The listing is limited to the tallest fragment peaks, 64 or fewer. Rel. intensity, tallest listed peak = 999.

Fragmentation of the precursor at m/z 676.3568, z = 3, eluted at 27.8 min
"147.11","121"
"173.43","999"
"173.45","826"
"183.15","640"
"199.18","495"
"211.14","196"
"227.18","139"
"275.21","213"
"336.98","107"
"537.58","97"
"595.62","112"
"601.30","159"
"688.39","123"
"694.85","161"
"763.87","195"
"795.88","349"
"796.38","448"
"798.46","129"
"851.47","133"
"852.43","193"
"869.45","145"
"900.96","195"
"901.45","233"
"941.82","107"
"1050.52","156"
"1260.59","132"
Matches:
  ILPISDKFM[+15.9949]DYANEVKK [almost certain, 99%]
Modified residues: oxidation on M9
Monoisotopic mass: 2026.0445 Da
Error: +2.0 ppm
Matched intensity: 40%
Cleavages seen: 9 of 16
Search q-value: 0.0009
Protein's organism: Clostridioides difficile
Neutral mass: 2026.049 Da
Stretches of unproven order: S5-D6, F8-D10, A12-V15
Interpreted peaks:
147.11 y1
275.21 y2
688.39 y6
851.47 y7
1260.59 y10
694.85 y11(2+)
795.88 y13(2+)
852.43 y14(2+)
900.96 y15(2+)
227.18 b2
199.18 a2
796.38 y13(2+) 13C

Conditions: Organism(s): Clostridioides difficile 630. Proteins were digested with trypsin. The mass spectrometer used was Orbitrap Fusion, with HCD as the fragmentation method.